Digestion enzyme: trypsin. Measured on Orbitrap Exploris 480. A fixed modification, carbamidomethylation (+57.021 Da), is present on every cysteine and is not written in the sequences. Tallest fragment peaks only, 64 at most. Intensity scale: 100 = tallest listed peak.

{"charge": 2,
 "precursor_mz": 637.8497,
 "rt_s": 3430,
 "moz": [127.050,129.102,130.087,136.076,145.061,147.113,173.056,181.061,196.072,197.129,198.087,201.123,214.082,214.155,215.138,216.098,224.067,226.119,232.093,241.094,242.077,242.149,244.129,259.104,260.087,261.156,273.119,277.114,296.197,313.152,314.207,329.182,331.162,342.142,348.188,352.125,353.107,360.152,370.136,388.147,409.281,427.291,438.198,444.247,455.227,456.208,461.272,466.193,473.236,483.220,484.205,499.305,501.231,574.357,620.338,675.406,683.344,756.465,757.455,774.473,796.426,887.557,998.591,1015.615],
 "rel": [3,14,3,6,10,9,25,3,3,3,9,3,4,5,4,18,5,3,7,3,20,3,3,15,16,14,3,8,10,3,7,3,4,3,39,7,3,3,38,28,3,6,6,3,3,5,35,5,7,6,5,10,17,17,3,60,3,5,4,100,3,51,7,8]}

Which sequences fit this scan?
FEPVVELLNSK
Assignment confidence: 0.95

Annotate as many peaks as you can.
y1-H2O: 129.102
y1-NH3: 130.087
y1: 147.113
internal-PVV: 296.197
y3-NH3: 331.162
y3: 348.188
y4-NH3: 444.247
b4-H2O: 455.227
y4: 461.272
b4: 473.236
y5: 574.357
b6-H2O: 683.344
b7-H2O: 796.426
y9: 998.591

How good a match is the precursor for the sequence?
Error -5.5 ppm vs. calculated m/z 637.8532.

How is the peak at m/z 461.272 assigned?
m/z 461.272 is assigned as y4, that is, the last 4 residues (LNSK), charge 1+.

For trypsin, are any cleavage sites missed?
No missed sites.

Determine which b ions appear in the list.
b4.